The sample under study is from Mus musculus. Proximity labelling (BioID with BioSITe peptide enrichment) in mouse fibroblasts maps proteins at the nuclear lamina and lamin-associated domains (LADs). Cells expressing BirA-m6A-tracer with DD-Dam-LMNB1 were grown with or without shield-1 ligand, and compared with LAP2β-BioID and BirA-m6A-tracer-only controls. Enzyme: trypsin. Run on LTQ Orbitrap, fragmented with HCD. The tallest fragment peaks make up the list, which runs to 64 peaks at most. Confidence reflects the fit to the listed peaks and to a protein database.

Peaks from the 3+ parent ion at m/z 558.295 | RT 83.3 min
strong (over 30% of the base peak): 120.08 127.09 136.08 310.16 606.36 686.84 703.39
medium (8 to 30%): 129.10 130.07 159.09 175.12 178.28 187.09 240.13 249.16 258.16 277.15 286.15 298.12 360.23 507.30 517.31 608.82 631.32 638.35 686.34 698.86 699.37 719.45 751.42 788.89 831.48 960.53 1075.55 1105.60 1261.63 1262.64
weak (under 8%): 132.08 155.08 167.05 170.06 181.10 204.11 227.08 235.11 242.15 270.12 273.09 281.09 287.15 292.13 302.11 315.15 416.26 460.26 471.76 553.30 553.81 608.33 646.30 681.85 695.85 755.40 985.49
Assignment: YLYQK(bio)IMFGKR
Probability correct: 0.90
Alternatives: none
PTMs: biotinylation on K5 | Molecular formula: C79H121N19O17S2 | Monoisotopic mass: 1671.8629 Da | Intensity explained: 35% | Cleavages seen: 8 of 10 | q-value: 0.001 | Taxon: Mus musculus | Neutral mass: 1671.863 Da
Annotation: 120.08 F immonium, 136.08 Y immonium, 175.12 y1+, 249.16 a2+, 277.15 b2+, 360.23 y3+, 507.30 y4+, 553.30 y7++, 553.81 y7++ M+1, 608.82 y8-NH3++, 638.35 y5+, 646.30 int(YQK(bio)), 698.86 y9++, 751.42 y6+, 755.40 y10++, 1105.60 y7+